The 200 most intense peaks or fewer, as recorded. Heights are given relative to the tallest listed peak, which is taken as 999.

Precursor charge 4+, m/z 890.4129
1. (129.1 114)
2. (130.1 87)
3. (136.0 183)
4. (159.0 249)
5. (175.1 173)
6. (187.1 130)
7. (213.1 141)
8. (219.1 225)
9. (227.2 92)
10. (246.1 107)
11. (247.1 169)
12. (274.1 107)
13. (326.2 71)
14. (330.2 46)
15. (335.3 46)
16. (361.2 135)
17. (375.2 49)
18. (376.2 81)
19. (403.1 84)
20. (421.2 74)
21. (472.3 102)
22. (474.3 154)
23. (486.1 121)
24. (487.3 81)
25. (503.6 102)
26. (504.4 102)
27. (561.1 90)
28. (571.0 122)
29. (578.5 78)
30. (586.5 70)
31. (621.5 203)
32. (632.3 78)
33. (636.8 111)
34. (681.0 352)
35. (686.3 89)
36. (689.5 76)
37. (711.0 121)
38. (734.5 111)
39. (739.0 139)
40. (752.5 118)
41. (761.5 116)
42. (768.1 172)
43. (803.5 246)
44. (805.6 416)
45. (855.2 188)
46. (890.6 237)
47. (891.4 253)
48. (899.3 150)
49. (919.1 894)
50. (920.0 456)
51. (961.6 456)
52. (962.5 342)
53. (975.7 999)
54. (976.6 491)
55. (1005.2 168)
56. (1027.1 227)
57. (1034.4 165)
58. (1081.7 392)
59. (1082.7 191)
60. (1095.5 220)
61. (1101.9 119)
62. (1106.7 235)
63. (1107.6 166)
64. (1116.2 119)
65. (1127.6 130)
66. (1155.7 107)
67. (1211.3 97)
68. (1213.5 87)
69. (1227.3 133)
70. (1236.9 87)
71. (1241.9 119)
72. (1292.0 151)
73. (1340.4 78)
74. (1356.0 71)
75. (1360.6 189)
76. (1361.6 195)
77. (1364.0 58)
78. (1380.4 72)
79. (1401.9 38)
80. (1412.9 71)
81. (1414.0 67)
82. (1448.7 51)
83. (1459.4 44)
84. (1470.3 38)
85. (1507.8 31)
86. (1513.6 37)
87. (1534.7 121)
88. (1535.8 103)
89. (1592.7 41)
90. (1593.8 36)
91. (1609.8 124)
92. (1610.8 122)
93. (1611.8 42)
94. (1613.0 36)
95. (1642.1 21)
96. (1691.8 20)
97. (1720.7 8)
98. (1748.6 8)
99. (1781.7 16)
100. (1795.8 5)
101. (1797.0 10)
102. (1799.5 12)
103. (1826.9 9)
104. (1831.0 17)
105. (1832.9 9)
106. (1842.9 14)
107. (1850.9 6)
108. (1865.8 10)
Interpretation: GERDREINSTNFGECQIPDYQEQDIFLWR
Est. probability: 99%
Modified residues: none
Explained intensity: 39%
Bonds covered: 17 of 28
Species: Mus musculus
Neutral mass: 3557.622 Da
Peaks accounted for: imm(Y) at 136.0; y1 at 175.1; b2 at 187.1; b3-NH3 at 326.2; y2 at 361.2; y3 at 474.3; b8++ at 486.1; y4 at 621.5; b11++ at 636.8; y5 at 734.5; b13++ at 739.0; b14++ at 803.5; y12++ at 805.6; b15++ at 855.2; b16++ at 919.1; b17++ at 975.7; b19++ at 1081.7; y8 at 1106.7; y8 iso1 at 1107.6; b21++ at 1227.3; b22++ at 1292.0; b23++ at 1356.0; b12-H2O at 1401.9; a13 at 1448.7; y12-NH3 at 1592.7; y12-NH3 iso1 at 1593.8; y12 at 1609.8; y12 iso1 at 1610.8; b15-NH3 at 1691.8; y14 at 1850.9

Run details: The sample material stems from Mus musculus. The sample: strain: Swiss; material: brain synaptic membrane fraction; time: postnatal day 15. For digestion, trypsin was used. Tandem mass spectra were obtained on Orbitrap Fusion by means of HCD fragmentation. Low-resolution MS/MS; allow 0.5 m/z on fragment masses.